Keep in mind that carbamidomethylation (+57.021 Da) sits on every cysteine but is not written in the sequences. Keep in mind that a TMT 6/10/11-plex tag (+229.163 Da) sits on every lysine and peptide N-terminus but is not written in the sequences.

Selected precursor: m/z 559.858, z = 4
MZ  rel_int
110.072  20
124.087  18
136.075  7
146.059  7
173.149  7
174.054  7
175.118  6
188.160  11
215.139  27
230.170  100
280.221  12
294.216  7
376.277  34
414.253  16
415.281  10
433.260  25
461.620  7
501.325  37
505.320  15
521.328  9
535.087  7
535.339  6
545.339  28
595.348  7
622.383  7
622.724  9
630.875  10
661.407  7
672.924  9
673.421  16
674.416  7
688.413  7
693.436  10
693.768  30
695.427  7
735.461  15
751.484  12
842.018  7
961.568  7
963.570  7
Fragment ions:
  215.14 y2
  735.46 y4
  963.57 y6
  294.22 b1 2+
  415.28 b3 2+
  751.48 b7 2+
  501.33 b7 3+
  695.43 y8-H2O 2+
  136.08 Imm-Y
  230.17 tag ion
Sequence: KLESKLDYKPV (prob. 99%)
PTMs: only the fixed ones
Elemental formula: C93[13C]16H182N18[15N]4O26
Theoretical neutral mass: 2235.4014 Da
Share of listed intensity explained: 38%
Bond coverage: 5 of 10
Organism: Mus musculus
Order taken from the database: L2-E3, S4-K5, L6-D7, Y8-K9, P10-V11

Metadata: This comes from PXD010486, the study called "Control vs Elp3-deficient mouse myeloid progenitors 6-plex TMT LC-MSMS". The biological material was derived from Mus musculus. The sample: material: bone marrow myeloid progenitor cells (Lineage- Sca1- Kit+); genotypes mixed: control (Elp3 floxed) and Elp3-deficient (Elp3 floxed vav-iCre), 3 each. The digesting enzyme was trypsin. Acquisition was done on Q Exactive.